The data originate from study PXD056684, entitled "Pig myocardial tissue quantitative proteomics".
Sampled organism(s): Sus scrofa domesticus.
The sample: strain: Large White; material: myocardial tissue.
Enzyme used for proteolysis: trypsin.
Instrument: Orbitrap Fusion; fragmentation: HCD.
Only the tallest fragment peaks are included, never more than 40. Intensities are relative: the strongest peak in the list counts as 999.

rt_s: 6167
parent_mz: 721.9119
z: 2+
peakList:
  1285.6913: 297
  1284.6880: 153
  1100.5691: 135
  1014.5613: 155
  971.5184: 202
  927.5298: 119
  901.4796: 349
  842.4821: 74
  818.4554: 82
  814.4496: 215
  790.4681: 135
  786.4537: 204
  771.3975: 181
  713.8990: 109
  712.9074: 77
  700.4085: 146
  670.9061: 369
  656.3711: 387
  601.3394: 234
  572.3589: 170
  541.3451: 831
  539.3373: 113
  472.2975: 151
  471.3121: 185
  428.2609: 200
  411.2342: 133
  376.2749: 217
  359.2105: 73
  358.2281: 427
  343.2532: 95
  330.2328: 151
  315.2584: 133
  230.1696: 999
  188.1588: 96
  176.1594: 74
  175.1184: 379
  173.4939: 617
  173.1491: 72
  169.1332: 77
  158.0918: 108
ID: (+229.16)-LEEVNLNNIR
Probability correct: 99%
Mods: a TMT 6/10/11-plex tag on the N-terminus
Monoisotopic mass: 1441.8092 Da
Intensity explained: 37%
Bond coverage: 7 of 9
Residues whose order the peaks leave open: N7-I9
Identified fragments: {"y(1)": 175.12, "y(7)": 842.48, "y(8)": 971.52, "y(9)": 1100.57, "b(1)": 343.25, "b(2)": 472.30, "b(3)": 601.34, "b(4)": 700.41, "b(5)": 814.45, "b(6)": 927.53, "y(1)-NH3": 158.09, "a(1)": 315.26, "a(5)": 786.45, "precursor-H2O^2": 712.91, "cleaved tag": 230.17}